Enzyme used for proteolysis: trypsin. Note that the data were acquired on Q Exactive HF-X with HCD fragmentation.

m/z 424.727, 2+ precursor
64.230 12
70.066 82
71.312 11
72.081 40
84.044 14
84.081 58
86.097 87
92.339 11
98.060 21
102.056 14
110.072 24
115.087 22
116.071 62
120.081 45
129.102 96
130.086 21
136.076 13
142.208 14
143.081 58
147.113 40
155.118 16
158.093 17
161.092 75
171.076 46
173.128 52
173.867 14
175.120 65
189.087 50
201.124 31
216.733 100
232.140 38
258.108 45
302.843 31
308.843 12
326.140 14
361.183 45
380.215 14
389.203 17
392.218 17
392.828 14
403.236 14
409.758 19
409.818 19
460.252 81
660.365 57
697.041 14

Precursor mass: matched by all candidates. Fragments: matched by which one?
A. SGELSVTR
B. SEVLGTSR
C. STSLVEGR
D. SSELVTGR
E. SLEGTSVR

(C)
For the b and y ions, the match counts are 1 for A, 1 for B, 7 for C, 2 for D and 2 for E.

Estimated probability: 0.99
Ion assignments: y1 = 175.120, y2 = 232.140, y3 = 361.183, y4 = 460.252, y6 = 660.365, b2 = 189.087, b4 = 389.203, y1-NH3 = 158.093, b2-H2O = 171.076, b3-H2O = 258.108, a2 = 161.092, Imm-V = 72.081, Imm-E-H2O = 84.044, Imm-L/I = 86.097, Imm-E = 102.056